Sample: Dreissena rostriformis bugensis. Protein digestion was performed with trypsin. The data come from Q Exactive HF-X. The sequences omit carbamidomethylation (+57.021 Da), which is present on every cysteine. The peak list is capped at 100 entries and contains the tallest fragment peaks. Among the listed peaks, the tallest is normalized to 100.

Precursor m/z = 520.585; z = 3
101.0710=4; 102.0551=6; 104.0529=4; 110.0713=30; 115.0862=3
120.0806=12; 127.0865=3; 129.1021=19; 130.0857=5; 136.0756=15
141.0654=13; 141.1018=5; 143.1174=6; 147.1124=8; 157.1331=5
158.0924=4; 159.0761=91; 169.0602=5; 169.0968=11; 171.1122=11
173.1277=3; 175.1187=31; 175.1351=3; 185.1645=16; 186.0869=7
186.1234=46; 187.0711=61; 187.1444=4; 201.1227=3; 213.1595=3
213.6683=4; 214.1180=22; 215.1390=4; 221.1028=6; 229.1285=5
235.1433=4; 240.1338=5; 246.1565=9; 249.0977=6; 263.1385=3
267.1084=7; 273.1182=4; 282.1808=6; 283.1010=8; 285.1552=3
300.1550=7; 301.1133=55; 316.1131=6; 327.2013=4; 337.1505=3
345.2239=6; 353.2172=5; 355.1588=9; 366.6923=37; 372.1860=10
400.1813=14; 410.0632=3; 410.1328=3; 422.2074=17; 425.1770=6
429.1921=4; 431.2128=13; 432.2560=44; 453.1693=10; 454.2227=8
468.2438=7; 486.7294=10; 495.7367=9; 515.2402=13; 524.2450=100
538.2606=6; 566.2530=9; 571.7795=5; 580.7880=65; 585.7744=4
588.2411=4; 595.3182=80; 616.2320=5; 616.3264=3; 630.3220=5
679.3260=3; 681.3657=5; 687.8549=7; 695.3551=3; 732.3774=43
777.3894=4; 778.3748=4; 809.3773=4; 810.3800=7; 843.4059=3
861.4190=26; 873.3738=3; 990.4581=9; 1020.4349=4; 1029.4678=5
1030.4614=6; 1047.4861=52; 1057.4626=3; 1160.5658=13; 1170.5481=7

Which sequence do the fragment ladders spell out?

Given a precursor m/z of 520.585 and a charge of 3+, the neutral mass equals 1558.733 Da.

Beginning at water plus a proton (19.018), read the y ions from the C-terminus:
y1 175.1187: +156.1009 = R
y2 246.1565: +71.0378 = A
y3 345.2239: +99.0674 = V
y4 432.2560: +87.0321 = S
y5 595.3182: +163.0622 = Y
y6 732.3774: +137.0592 = H
y7 861.4190: +129.0416 = E
y8 990.4581: +129.0391 = E
y9 1047.4861: +57.0280 = G
y10 1160.5658: +113.0797 = L/I
Subtracting the last y ion from MH+: 399.17 = an unread stretch

The b series goes from the N-terminus, and its starting value is a proton (1.007):
b(n) 187.0711: +186.0638 = perhaps W, or A + D, or E + G (order unknown)
b(n) 301.1133: +114.0422 = N
b(n) 400.1813: +99.0680 = V

These steps get as far as <186.0638>NVLGEEHYSVAR, leaving the gaps open. Each L may be isoleucine.

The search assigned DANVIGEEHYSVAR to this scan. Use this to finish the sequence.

The gap of 186.0638 is DA, calculated 186.064.
Peptide mass: 1558.738 Da (calculated).

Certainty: 99%
Marked peaks: 175.1187 y1+ | 246.1565 y2+ | 345.2239 y3+ | 432.2560 y4+ | 595.3182 y5+ | 732.3774 y6+ | 366.6923 y6++ | 861.4190 y7+ | 431.2128 y7++ | 990.4581 y8+ | 495.7367 y8++ | 1047.4861 y9+ | 524.2450 y9++ | 1160.5658 y10+ | 580.7880 y10++ | 630.3220 y11++ | 187.0711 b2+ | 301.1133 b3+ | 400.1813 b4+ | 158.0924 y1-NH3+ | 229.1285 y2-NH3+ | 843.4059 y7-H2O+ | 422.2074 y7-H2O++ | 486.7294 y8-H2O++ | 1029.4678 y9-H2O+ | 1030.4614 y9-NH3+ | 515.2402 y9-H2O++ | 571.7795 y10-H2O++ | 169.0602 b2-H2O+ | 283.1010 b3-H2O+ | 159.0761 a2+ | 273.1182 a3+ | 372.1860 a4+ | 143.1174 int. IG-CO | 171.1122 int. IG | 185.1645 int. VI-CO | 186.0869 int. AN | 186.1234 int. NV-CO | 213.1595 int. VI | 214.1180 int. NV | 249.0977 int. EH-H2O | 267.1084 int. EH | 285.1552 int. ANV | 300.1550 int. IGE | 316.1131 int. GEE | 327.2013 int. NVI | 453.1693 int. GEEH | 102.0551 E immonium | 110.0713 H immonium | 136.0756 Y immonium